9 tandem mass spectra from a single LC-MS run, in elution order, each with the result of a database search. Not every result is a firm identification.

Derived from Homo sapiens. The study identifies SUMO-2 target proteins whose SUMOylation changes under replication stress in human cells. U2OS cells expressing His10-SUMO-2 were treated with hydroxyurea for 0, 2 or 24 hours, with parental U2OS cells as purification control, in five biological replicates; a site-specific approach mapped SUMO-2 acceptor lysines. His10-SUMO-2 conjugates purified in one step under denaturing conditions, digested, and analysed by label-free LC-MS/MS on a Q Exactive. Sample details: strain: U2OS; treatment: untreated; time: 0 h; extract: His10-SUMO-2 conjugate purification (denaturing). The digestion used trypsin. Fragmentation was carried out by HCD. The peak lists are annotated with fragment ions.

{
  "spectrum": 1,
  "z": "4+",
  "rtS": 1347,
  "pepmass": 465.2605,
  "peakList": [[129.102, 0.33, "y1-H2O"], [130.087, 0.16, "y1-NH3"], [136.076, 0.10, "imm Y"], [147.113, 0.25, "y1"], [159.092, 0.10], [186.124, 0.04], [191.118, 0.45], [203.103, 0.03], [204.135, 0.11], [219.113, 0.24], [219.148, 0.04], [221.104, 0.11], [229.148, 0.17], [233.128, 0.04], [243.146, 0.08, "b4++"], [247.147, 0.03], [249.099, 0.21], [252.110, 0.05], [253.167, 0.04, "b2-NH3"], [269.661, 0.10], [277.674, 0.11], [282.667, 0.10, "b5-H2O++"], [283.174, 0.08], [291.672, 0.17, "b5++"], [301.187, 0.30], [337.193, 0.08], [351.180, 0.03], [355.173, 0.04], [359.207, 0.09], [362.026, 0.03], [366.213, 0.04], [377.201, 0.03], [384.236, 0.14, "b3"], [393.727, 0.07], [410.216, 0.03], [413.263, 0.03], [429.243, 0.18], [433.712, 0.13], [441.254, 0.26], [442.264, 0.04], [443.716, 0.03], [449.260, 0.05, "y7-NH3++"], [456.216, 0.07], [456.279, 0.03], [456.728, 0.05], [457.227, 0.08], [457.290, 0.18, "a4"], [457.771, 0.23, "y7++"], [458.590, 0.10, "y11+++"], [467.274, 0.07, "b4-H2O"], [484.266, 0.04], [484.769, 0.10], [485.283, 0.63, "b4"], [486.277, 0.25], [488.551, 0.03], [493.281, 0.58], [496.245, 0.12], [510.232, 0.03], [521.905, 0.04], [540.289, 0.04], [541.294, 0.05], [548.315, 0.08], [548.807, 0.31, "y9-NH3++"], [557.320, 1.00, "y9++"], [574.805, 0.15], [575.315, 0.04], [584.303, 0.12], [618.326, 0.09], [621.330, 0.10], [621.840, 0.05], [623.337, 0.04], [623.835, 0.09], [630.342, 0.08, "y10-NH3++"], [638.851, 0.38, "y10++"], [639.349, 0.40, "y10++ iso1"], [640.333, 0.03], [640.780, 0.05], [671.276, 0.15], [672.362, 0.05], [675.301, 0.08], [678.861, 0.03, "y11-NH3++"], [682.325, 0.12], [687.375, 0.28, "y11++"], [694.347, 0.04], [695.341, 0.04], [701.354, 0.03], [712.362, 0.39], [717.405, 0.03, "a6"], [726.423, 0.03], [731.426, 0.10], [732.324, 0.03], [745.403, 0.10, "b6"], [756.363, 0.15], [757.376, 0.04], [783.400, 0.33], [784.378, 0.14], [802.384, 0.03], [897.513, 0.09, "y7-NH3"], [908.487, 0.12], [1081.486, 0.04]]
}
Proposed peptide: LRNTPYQAPVRRQMK [99%]
PTMs: none; Calculated mass: 1857.0156 Da; Share of listed intensity explained: 41%; Species: Homo sapiens

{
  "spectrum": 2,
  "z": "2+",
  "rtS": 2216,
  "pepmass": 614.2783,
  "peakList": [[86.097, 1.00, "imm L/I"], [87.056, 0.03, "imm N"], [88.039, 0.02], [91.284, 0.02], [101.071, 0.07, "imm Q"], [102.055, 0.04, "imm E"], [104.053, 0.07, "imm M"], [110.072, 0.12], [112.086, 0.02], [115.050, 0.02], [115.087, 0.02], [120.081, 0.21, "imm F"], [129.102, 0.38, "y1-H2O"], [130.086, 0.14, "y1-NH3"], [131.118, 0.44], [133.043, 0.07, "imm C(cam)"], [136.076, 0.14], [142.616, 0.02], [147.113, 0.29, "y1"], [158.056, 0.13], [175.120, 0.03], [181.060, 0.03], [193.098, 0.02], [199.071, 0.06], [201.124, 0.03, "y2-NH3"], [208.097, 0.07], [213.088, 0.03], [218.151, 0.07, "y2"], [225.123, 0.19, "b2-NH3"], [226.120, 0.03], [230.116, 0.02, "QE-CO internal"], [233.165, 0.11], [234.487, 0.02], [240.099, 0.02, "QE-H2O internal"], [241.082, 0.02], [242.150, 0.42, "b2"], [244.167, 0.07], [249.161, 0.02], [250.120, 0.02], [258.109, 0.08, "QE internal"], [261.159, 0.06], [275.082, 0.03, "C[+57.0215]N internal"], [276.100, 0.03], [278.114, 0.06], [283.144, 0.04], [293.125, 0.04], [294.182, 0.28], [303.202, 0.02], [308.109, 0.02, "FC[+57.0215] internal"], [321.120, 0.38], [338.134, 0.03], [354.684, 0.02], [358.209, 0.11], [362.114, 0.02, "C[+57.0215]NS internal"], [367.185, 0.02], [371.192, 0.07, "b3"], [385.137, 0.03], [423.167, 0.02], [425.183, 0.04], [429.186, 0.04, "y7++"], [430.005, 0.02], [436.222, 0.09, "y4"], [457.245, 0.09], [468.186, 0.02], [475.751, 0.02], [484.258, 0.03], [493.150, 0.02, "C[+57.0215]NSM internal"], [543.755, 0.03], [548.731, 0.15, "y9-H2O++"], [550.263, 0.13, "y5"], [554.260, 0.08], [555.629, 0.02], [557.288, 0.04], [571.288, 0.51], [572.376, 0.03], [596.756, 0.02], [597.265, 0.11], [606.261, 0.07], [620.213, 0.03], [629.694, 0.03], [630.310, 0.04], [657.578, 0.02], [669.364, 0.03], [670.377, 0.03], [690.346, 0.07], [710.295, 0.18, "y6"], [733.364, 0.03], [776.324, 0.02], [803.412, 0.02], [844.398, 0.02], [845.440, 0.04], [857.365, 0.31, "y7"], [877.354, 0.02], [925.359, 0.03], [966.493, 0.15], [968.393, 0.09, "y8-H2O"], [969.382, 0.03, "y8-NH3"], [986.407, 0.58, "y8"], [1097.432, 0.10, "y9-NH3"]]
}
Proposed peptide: LQEFC[+57.0215]NSMAK [99%]
PTMs: carbamidomethylation on C5; Calculated mass: 1226.5424 Da; Share of listed intensity explained: 54%; Species: Homo sapiens

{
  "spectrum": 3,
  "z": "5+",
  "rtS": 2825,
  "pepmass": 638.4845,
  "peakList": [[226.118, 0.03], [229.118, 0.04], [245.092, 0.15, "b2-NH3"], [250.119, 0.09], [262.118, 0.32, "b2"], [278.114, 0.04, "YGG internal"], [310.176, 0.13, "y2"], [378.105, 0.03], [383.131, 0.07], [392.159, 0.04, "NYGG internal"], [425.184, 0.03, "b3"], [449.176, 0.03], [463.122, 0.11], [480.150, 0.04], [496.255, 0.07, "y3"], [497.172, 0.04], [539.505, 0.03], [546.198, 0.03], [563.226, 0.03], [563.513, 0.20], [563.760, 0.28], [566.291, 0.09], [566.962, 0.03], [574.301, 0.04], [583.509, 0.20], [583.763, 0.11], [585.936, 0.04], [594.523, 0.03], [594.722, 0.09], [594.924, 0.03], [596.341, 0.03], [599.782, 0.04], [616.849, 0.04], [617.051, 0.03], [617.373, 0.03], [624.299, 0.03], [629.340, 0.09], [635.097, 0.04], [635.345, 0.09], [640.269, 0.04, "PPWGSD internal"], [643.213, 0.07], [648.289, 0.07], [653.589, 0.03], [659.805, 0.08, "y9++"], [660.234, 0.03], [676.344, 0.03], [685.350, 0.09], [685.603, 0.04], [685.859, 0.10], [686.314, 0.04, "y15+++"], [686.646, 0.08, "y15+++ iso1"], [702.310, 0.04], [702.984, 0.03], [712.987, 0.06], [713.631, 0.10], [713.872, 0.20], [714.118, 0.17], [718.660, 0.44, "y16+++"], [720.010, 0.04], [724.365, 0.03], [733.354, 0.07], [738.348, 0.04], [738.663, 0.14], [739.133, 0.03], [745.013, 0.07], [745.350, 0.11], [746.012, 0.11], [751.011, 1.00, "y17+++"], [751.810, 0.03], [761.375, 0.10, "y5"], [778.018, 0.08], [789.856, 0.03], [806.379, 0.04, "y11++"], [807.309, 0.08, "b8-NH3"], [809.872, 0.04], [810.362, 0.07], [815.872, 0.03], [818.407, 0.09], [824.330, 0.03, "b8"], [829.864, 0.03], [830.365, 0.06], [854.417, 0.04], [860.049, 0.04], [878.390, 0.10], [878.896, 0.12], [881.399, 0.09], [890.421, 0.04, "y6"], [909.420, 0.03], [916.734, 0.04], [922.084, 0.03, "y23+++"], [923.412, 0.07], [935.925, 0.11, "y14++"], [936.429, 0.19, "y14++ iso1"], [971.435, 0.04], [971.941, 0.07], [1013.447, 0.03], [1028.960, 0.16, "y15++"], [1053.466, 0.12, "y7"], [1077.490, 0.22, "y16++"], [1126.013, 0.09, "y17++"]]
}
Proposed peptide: FNYGGGNNNPPWGSDRHHQYEQHWYK [99%]
PTMs: none; Calculated mass: 3187.3822 Da; Share of listed intensity explained: 43%; Species: Homo sapiens

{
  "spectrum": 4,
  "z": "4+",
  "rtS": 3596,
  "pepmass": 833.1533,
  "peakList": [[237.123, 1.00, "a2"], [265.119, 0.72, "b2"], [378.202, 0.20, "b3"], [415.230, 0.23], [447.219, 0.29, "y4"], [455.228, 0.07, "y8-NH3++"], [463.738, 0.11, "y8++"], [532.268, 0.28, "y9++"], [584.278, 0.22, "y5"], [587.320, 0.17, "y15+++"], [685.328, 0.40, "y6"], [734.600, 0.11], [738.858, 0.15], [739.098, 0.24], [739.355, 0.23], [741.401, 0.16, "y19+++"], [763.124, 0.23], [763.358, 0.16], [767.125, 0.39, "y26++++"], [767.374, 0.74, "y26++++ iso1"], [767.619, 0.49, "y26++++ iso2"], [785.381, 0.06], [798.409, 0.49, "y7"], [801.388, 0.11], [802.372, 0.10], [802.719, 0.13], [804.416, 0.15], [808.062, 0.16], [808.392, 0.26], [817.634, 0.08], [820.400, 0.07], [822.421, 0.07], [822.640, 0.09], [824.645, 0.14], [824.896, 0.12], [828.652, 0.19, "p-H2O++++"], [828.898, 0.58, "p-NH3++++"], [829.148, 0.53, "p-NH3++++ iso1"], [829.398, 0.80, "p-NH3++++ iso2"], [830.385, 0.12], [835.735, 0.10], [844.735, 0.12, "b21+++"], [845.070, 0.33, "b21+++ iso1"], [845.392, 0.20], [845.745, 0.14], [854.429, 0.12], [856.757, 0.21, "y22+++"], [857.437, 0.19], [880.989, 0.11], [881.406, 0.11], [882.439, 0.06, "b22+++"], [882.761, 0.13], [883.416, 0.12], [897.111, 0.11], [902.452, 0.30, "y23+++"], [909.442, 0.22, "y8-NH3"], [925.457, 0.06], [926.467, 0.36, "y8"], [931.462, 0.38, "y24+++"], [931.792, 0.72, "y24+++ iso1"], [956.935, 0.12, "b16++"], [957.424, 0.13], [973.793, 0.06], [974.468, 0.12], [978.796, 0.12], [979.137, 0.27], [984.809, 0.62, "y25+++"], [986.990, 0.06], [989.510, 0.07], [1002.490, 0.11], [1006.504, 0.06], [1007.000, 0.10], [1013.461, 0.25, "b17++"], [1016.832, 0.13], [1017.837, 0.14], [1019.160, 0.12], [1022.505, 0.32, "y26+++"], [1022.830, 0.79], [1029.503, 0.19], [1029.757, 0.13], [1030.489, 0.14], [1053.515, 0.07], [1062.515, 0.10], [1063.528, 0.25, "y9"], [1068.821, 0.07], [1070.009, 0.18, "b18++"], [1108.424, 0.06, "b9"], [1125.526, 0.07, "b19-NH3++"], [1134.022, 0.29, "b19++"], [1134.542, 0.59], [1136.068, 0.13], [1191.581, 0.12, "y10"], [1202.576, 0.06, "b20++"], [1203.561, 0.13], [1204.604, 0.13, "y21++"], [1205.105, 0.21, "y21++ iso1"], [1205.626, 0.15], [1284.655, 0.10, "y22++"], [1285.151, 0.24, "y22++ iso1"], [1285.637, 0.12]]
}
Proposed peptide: TYIC[+57.0215]SHC[+57.0215]GESFLDRSVLLQHQLTHGNEK [99%]
PTMs: carbamidomethylation on C4 and carbamidomethylation on C7; Calculated mass: 3328.5717 Da; Share of listed intensity explained: 61%; Species: Homo sapiens

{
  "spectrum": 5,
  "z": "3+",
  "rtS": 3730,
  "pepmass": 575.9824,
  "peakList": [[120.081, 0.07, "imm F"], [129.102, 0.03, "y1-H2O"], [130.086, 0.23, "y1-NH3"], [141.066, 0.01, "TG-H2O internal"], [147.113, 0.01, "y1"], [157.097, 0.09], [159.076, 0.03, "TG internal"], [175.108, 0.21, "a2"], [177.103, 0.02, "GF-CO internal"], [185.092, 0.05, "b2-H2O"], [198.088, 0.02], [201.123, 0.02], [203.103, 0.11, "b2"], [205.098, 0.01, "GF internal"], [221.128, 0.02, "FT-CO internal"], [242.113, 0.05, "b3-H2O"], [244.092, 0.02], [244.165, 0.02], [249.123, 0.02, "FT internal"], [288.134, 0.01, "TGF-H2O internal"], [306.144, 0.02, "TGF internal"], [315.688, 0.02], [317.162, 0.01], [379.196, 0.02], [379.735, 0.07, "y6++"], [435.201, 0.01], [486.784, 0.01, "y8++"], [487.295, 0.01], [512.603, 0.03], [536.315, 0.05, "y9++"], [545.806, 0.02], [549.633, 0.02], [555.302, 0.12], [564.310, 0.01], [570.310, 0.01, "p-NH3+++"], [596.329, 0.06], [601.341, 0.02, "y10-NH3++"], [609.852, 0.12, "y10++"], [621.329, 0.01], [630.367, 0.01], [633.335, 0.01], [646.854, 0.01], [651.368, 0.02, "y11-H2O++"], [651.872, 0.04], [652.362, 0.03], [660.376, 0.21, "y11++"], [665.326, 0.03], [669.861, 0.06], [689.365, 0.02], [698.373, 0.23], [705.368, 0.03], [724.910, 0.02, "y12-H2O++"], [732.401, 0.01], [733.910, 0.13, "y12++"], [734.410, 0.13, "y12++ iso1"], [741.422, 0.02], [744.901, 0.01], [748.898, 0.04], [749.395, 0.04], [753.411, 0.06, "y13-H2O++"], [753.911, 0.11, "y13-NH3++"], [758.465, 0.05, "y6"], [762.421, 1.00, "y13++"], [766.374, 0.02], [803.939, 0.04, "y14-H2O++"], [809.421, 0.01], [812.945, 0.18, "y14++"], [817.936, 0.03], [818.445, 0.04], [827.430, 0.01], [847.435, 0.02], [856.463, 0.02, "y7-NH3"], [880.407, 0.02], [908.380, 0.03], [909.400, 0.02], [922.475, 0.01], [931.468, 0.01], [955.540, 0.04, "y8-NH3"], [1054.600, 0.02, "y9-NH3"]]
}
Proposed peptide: TTGFTFVVDRLREGK [99%]
PTMs: none; Calculated mass: 1724.9210 Da; Share of listed intensity explained: 70%; Species: Homo sapiens

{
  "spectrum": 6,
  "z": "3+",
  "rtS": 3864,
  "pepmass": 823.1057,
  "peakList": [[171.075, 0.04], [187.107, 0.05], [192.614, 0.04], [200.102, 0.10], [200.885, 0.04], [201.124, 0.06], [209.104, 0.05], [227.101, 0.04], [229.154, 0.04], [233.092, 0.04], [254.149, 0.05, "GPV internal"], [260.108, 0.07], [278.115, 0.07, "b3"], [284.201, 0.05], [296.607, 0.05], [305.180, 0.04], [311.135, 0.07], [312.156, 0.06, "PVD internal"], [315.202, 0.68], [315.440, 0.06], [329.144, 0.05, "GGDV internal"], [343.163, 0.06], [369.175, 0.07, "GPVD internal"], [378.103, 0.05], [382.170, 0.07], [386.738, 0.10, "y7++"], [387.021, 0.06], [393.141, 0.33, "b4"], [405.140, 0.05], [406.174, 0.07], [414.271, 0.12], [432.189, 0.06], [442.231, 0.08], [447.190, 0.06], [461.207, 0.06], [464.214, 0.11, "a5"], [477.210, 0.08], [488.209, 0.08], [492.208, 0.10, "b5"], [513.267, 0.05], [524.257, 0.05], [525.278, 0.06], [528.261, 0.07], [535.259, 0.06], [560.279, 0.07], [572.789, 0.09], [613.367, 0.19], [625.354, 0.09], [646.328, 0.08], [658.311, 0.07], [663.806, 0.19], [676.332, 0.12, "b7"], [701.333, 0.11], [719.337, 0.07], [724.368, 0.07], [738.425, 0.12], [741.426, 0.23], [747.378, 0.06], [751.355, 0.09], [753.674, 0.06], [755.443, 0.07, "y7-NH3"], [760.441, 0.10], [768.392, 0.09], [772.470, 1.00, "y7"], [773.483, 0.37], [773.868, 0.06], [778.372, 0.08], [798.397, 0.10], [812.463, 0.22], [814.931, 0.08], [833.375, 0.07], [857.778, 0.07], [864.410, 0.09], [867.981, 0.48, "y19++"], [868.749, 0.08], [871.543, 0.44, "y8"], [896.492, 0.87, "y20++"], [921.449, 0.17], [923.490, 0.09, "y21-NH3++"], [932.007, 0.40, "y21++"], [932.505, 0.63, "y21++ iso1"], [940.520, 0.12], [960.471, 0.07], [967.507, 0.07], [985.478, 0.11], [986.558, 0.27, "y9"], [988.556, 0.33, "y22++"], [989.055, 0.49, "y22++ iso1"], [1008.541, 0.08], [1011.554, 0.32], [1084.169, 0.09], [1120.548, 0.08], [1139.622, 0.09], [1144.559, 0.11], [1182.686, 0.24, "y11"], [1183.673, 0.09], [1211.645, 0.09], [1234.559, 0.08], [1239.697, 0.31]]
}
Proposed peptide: YGGDVLAGPGGGGGLGPVDVPSARLTK [90%]
PTMs: none; Calculated mass: 2466.2867 Da; Share of listed intensity explained: 45%; Species: Homo sapiens

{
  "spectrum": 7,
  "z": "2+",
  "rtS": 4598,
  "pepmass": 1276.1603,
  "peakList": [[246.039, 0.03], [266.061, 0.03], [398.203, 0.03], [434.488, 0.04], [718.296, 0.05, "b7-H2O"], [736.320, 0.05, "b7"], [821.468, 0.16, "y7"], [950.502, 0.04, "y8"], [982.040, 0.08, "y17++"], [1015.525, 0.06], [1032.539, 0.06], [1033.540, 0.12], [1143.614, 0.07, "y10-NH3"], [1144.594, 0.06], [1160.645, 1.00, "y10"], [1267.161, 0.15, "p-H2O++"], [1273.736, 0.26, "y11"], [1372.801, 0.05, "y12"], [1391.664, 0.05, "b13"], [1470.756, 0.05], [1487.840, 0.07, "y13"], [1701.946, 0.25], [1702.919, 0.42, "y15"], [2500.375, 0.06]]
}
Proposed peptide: LASSDDFISQN[+0.9840]VIPLEAYRNGLK [80%]; LASSDDFISQ[+0.9840]NVIPLEAYRNGLK [5%]
Species: Homo sapiens

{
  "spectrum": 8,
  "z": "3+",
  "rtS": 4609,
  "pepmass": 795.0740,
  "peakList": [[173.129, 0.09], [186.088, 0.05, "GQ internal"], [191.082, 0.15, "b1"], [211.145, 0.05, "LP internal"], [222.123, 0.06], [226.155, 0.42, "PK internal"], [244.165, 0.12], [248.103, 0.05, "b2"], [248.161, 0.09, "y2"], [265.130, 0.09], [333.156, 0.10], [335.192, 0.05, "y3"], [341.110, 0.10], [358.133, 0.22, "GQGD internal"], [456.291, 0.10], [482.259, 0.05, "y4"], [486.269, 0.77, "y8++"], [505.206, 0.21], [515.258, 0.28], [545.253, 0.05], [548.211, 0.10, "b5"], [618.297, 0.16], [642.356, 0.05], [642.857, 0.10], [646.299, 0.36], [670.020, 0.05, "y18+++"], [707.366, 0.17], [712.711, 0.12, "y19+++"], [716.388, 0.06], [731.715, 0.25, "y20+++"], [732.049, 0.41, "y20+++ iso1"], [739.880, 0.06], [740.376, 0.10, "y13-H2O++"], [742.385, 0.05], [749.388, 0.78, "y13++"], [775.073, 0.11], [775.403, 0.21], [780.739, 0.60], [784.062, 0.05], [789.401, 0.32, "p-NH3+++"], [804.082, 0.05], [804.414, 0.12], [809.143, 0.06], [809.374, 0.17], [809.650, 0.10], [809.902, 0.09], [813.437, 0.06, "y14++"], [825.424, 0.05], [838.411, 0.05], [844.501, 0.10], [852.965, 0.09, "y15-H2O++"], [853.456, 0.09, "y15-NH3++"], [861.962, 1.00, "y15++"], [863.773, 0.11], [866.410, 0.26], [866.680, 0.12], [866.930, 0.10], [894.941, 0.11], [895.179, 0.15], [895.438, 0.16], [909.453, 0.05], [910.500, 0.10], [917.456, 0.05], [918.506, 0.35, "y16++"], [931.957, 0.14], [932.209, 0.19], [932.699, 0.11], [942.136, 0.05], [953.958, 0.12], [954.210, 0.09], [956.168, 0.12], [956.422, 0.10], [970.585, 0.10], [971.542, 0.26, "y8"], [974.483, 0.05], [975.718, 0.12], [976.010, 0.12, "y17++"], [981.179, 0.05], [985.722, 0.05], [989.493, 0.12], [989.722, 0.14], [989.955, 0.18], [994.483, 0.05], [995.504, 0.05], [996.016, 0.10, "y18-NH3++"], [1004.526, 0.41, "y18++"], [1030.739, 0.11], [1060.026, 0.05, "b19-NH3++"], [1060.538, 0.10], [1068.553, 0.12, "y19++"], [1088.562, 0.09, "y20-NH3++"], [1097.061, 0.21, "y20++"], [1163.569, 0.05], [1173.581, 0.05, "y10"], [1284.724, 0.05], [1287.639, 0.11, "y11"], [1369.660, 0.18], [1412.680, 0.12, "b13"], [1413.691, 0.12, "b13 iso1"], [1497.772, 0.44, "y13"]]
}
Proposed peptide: [+43.0058]-FGQGDLPKPINSDFRSVFSTK [99%]
PTMs: carbamylation on the N-terminus; Calculated mass: 2382.1968 Da; Share of listed intensity explained: 51%; Species: Homo sapiens

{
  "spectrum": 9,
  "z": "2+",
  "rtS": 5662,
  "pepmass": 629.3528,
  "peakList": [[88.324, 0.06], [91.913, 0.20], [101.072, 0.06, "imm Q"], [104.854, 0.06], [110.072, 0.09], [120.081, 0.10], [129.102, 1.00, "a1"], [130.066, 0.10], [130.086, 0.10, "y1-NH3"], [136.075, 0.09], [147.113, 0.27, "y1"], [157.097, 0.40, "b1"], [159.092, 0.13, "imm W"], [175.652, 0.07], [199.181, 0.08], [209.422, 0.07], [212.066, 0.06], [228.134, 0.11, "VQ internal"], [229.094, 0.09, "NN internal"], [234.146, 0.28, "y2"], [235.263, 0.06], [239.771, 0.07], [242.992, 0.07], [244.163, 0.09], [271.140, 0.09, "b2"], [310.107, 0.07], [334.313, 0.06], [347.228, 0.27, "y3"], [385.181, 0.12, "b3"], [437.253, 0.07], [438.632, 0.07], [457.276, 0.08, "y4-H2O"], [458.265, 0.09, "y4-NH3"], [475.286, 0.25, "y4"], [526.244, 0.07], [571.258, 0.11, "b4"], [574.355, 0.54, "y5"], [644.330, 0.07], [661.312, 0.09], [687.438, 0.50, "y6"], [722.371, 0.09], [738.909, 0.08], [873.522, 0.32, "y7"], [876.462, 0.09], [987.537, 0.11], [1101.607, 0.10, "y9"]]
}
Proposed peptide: [+43.0058]-INNWIVQLSK [99%]
PTMs: carbamylation on the N-terminus; Calculated mass: 1256.6877 Da; Share of listed intensity explained: 70%